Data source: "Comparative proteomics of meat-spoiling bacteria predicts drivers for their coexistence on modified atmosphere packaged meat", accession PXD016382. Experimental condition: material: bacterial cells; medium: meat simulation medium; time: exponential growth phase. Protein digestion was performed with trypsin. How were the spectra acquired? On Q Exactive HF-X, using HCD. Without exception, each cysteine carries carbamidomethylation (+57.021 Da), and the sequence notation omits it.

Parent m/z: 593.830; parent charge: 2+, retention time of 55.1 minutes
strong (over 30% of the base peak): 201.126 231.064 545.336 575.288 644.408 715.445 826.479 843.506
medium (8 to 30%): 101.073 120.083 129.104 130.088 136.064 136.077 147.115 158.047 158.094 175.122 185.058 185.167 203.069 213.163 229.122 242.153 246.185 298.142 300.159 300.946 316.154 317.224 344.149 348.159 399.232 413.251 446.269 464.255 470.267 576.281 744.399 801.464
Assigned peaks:
- y7, 715.445
- y8, 843.506
- b2, 231.064
- y6, 644.408
- y8-NH3, 826.479
- y5, 545.336
- internal DI-CO, 201.126
- internal IQ, 242.153
- y1, 147.115
- y4, 446.269
- y1-H2O, 129.104
- internal DI, 229.122
- a3, 316.154
- b3, 344.149
- y3, 317.224
- y8-H2O^2, 413.251
- internal AVVE, 399.232
- internal VEA, 300.159
- imm. Q, 101.073
- y2, 246.185
- y1-NH3, 130.088
- a2, 203.069
Interpretation: N(deam)DIQAVVEAVK [high]
Bond coverage: 9 of 10 | Species: Brochothrix thermosphacta | Residues the ladder does not order: N1-D2